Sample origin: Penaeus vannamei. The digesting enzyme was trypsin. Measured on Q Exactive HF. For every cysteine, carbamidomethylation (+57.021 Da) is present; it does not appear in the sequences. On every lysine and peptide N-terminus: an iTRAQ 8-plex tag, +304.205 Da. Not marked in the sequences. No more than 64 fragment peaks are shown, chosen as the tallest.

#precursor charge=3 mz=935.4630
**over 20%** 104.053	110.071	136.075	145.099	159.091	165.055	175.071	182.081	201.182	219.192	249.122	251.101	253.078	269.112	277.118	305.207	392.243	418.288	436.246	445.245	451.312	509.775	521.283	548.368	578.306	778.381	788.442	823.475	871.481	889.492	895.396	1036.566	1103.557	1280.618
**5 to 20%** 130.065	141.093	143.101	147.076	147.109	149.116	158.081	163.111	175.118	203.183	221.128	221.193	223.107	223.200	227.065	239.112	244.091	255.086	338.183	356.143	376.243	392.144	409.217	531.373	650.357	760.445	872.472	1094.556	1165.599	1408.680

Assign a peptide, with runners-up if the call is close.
{"SEGPLTFEDQFIQLHTGLMSSY": 0.99}

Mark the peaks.
* 182.081 = y1
* 269.112 = y2
* 356.143 = y3
* 895.396 = y8
* 392.243 = b1
* 521.283 = b2
* 578.306 = b3
* 788.442 = b5
* 889.492 = b6
* 1036.566 = b7
* 1165.599 = b8
* 1280.618 = b9
* 1408.680 = b10
* 251.101 = y2-H2O
* 871.481 = b6-H2O
* 760.445 = a5
* 147.076 = int(SS-CO)
* 175.071 = int(SS)
* 221.128 = int(TF-CO)
* 239.112 = int(HT)
* 244.091 = int(DQ)
* 249.122 = int(TF)
* 277.118 = int(FE)
* 392.144 = int(FED)
* 409.217 = int(LHTG)
* 104.053 = M immonium
* 110.071 = H immonium
* 136.075 = Y immonium

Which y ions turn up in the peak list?
y1, y2, y3 and y8.

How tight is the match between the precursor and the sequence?
Theory gives m/z 935.4633; the error is then -0.3 ppm.

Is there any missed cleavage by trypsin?
Zero missed sites.

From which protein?
Alpha glucosidase (glu, Q9NFY8), residues 171 to 192 (shared; other genes: 1).